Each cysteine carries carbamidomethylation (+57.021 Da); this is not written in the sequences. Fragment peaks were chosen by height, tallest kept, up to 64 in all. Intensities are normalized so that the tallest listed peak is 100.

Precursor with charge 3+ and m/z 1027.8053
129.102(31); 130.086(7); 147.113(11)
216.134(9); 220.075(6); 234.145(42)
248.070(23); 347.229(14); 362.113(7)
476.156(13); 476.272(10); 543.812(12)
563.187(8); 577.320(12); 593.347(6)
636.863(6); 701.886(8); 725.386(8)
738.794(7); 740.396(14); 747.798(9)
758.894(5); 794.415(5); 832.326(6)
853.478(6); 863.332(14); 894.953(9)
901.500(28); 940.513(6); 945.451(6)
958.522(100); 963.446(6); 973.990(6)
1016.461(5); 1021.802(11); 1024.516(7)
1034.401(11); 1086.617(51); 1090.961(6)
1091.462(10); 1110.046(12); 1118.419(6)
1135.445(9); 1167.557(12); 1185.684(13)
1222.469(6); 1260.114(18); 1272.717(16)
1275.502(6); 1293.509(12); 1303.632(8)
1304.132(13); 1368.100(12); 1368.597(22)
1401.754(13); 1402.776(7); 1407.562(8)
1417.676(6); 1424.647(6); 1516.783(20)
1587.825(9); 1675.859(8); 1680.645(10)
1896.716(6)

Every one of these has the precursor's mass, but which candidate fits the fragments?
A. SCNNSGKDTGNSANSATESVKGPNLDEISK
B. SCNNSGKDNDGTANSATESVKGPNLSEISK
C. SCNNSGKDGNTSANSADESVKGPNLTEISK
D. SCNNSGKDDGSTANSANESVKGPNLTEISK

Answer: C (SCNNSGKDGNTSANSADESVKGPNLTEISK). Number of matched b and y ions: 27 for A, 16 for B, 42 for C and 29 for D.

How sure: 0.99
Peak annotations: 129.102 is y1-H2O; 130.086 is y1-NH3; 147.113 is y1; 216.134 is y2-H2O; 220.075 is a2; 234.145 is y2; 248.070 is b2; 347.229 is y3; 362.113 is b3; 476.156 is b4; 476.272 is y4; 543.812 is y10++; 563.187 is b5; 577.320 is y5; 593.347 is y11++; 636.863 is y12++; 738.794 is b15-H2O++; 747.798 is b15++; 758.894 is y14++; 794.415 is y15++; 863.332 is b8; 894.953 is y17++; 901.500 is y8; 940.513 is y9-H2O; 945.451 is y28+++; 958.522 is y9; 973.990 is y19++; 1021.802 is parent-H2O+++; 1024.516 is y20++; 1034.401 is b10; 1086.617 is y10; 1090.961 is b22++; 1091.462 is b22++ 13C; 1110.046 is y22++; 1118.419 is b11-NH3; 1135.445 is b11; 1167.557 is y23++; 1185.684 is y11; 1222.469 is b12; 1260.114 is y25++; 1272.717 is y12; 1275.502 is b13-H2O; 1293.509 is b13; 1303.632 is y26++; 1304.132 is y26++ 13C; 1368.100 is b27++; 1368.597 is b27++ 13C; 1401.754 is y13; 1402.776 is y13 13C; 1407.562 is b14; 1417.676 is y28++; 1424.647 is b28++; 1516.783 is y14; 1587.825 is y15; 1680.645 is b17; 1896.716 is b19